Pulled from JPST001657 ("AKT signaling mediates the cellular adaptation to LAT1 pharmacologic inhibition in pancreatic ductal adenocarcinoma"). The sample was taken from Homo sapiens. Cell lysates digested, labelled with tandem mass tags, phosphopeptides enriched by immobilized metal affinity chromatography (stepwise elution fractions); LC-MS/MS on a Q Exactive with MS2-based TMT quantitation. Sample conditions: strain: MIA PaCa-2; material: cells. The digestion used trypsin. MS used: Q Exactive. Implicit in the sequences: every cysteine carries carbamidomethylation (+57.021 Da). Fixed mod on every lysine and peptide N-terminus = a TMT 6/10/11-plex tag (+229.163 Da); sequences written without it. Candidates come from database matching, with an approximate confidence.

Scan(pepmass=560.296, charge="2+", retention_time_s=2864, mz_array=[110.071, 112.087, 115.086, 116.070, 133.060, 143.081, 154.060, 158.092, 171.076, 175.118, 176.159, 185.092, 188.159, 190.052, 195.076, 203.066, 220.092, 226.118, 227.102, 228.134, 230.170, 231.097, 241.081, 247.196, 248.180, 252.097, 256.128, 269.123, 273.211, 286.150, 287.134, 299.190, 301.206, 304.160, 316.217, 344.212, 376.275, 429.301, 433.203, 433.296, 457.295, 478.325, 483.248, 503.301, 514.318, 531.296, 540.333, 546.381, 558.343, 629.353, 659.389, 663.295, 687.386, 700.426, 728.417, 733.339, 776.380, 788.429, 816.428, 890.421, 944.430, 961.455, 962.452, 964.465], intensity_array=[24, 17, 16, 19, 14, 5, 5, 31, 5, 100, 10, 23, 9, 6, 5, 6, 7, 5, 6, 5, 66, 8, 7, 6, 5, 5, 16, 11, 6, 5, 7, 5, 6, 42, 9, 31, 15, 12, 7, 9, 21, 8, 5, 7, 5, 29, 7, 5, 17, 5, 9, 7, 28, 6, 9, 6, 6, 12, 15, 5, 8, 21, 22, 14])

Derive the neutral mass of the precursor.
(m/z − 1.00728) × 2 = 1118.577 Da.

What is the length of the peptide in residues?
7 amino acid residues.

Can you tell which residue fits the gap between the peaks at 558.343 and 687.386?
Difference 129.043, in line with glutamate (E) (residue mass 129.043).

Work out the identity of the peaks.
immonium R-NH3 at 112.087, y1-NH3 at 158.092, y1 at 175.118, cleaved tag at 230.170, y2-H2O at 286.150, y2-NH3 at 287.134, y2 at 304.160, a1 at 316.217, b1 at 344.212, a2 at 429.301, y3 at 433.203, b2 at 457.295, b3-H2O at 540.333, b3 at 558.343, a4 at 659.389, y5 at 663.295, b4 at 687.386, y6 at 776.380, a5 at 788.429, b5 at 816.428

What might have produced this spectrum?
NLTEEER, 99%